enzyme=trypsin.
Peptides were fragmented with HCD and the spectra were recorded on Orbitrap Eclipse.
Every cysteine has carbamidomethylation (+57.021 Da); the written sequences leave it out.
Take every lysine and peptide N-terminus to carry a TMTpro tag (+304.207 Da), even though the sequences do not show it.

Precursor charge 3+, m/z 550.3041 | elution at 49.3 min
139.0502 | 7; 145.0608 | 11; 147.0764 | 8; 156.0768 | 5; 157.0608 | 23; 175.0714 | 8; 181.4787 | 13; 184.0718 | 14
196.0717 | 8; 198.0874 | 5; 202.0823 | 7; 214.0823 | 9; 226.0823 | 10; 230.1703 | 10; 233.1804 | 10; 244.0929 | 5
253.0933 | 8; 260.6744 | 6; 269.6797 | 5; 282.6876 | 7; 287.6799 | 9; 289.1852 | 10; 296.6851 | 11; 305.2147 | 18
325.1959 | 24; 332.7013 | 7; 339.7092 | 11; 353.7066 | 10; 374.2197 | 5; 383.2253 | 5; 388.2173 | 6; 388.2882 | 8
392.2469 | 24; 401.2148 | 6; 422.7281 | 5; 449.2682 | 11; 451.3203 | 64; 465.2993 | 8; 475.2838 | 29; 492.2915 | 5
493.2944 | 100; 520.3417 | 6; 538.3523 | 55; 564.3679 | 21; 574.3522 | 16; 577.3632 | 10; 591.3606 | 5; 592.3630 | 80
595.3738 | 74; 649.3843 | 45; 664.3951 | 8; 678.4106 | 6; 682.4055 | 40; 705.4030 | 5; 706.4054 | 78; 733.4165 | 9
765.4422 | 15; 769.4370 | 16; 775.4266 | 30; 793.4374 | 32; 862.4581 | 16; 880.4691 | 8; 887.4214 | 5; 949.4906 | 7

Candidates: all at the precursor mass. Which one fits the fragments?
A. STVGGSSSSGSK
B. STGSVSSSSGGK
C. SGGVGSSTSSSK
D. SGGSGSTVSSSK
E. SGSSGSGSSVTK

Option: A; peptide: STVGGSSSSGSK. Matching b and y ions: 13 for A, 3 for B, 5 for C, 5 for D and 3 for E.

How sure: confident
Explained peaks: 145.0608 -> int. GS; 147.0764 -> int. SS-CO; 157.0608 -> int. SS-H2O; 175.0714 -> int. SS; 184.0718 -> int. GGS-H2O; 202.0823 -> int. GGS; 260.6744 -> y2-H2O++; 269.6797 -> y2++; 289.1852 -> y3-H2O++; 305.2147 -> cleaved tag; 332.7013 -> y4-H2O++; 392.2469 -> b1; 451.3203 -> y1; 465.2993 -> a2; 475.2838 -> b2-H2O; 493.2944 -> b2; 520.3417 -> y2-H2O; 538.3523 -> y2; 564.3679 -> a3; 574.3522 -> b3-H2O; 577.3632 -> y3-H2O; 592.3630 -> b3; 595.3738 -> y3; 649.3843 -> b4; 664.3951 -> y4-H2O; 678.4106 -> a5; 682.4055 -> y4; 706.4054 -> b5; 765.4422 -> a6; 769.4370 -> y5; 775.4266 -> b6-H2O; 793.4374 -> b6; 862.4581 -> b7-H2O; 880.4691 -> b7; 949.4906 -> b8-H2O